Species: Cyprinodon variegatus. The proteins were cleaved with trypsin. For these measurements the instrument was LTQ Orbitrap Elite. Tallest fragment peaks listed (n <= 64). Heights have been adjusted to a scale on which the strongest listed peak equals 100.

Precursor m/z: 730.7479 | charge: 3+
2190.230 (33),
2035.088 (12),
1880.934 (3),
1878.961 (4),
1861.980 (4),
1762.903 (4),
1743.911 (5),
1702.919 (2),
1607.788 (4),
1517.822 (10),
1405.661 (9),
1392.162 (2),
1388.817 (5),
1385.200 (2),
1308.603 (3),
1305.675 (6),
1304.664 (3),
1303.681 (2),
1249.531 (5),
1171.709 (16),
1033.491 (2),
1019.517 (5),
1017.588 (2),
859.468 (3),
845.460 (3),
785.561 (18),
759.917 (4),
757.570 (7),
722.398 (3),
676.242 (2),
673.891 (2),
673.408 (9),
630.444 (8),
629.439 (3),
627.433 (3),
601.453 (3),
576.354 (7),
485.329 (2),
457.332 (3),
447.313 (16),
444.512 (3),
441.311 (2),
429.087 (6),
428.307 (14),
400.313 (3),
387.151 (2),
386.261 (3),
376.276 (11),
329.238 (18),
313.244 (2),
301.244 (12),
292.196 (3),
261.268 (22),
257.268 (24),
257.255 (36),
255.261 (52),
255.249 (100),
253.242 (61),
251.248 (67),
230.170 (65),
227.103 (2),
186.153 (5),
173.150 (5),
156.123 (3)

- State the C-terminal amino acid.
  K, that is, lysine.

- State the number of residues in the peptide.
  15 residues long.

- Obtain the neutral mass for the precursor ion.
  (m/z − 1.00728) × 3 = 2189.222 Da.

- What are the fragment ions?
  whole tag 230.170; parent 2190.230; b1 329.238; b3 785.561; b7 1171.709; y2 447.313; b2 428.307; a1 301.244; y1 376.276; b11 1517.822; y12 1405.661; y4 673.408; y3 576.354; a3 757.570; b13 1743.911; y8 1019.517; y14 1861.980; y13 1762.903; y6 845.460; b10-NH3++ 722.398; y11 1308.603; a2 400.313; b5++ 485.329; internal PSSD 387.151

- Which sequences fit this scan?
  (+229.16)-VVK(+229.16)PSSDSSDGPEAK(+229.16)
How sure: 99%

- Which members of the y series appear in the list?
  y1, y2, y3, y4, y6, y8, y11, y12, y13 and y14.